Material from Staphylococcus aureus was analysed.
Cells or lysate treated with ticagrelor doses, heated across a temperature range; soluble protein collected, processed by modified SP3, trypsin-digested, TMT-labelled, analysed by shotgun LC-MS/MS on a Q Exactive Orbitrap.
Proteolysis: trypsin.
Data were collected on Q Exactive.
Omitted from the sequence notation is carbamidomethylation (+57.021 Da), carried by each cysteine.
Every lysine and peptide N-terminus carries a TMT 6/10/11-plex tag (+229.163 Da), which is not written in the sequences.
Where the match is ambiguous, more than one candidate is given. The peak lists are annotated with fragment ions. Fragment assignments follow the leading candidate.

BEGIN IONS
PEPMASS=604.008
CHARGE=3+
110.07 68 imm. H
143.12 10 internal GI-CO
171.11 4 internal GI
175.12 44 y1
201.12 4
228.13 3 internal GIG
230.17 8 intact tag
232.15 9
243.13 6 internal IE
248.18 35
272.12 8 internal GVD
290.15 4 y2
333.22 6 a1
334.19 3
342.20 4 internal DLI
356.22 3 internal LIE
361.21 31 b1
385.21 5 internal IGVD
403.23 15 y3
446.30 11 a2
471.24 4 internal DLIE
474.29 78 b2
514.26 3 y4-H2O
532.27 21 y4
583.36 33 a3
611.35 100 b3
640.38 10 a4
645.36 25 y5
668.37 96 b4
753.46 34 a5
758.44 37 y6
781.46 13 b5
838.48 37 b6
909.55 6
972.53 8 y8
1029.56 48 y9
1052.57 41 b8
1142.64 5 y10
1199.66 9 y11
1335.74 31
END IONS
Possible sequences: {"MIHGIGVDLIEIDR": 0.99}
Monoisotopic mass: 1809.0021 Da; Explained intensity: 90%; Backbone bonds with an ion: 12 of 13; From protein: Holo-[acyl-carrier-protein] synthase (acpS, P63468); Protein positions: 1-14; Measured neutral mass: 1809.002 Da; Residues whose order the peaks leave open: V7-D8